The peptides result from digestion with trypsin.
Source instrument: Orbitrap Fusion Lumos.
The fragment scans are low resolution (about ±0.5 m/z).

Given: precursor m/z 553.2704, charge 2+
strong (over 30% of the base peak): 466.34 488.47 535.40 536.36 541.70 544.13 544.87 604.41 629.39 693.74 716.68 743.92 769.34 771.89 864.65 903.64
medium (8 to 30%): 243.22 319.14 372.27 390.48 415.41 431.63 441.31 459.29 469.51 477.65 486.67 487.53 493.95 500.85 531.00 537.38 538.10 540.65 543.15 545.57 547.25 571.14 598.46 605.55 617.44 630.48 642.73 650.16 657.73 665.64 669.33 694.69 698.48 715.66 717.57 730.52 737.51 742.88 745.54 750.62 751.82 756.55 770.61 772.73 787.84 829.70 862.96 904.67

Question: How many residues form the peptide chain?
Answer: Length: 9 residues.

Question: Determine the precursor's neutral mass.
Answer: Multiplying (m/z − 1.00728) by 2 gives a neutral mass of 1104.526 Da.

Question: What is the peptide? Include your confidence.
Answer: EFLSYFGSR (prob. 99%)

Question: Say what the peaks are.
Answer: y3 = 319.14, y4 = 466.34, y5 = 629.39, y6 = 716.68, y7++ = 415.41, b3-H2O = 372.27, b4-H2O = 459.29, precursor-H2O++ = 544.13, y5 iso1 = 630.48, y6 iso1 = 717.57

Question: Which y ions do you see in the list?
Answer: y3, y4, y5, y6 and y7.